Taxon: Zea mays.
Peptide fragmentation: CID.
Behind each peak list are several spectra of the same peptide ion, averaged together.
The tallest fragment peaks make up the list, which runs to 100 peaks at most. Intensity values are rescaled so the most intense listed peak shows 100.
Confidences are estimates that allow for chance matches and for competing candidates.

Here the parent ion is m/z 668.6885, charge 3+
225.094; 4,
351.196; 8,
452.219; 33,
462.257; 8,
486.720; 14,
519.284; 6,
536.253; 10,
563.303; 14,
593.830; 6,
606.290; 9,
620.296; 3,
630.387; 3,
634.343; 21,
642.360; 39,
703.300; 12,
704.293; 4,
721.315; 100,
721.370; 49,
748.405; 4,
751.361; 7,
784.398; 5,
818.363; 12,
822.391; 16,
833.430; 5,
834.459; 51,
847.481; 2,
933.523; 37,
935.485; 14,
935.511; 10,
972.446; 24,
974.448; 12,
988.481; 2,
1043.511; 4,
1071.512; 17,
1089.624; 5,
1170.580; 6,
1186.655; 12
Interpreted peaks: 721.315 (b8); 834.459 (y8); 721.370 (y7); 642.360 (y13²⁺); 933.523 (y9); 452.219 (b5); 972.446 (b11); 634.343 (y6); 1071.512 (b12); 822.391 (b18²⁺); 563.303 (y5); 486.720 (b11²⁺); 818.363 (b9); 703.300 (b8-H2O); 1186.655 (y12); 536.253 (b12²⁺); 606.290 (b7); 462.257 (y4); 351.196 (PPGV internal); 593.830 (y12²⁺); 1170.580 (b13); 1089.624 (y11); 704.293 (b8-H2O M+1); 225.094 (b2); 1043.511 (a12)
Potential peptides:
- HSVGAPGDPPGVVLSATTSVR	high, 99%
Modified residues: none | Molecular formula: C86H142N26O29 | Calculated monoisotopic mass: 2003.0436 Da | Cleavages seen: 14 of 20 | Order taken from the database: H1-S2, V3-A5, P6-G7, S19-R21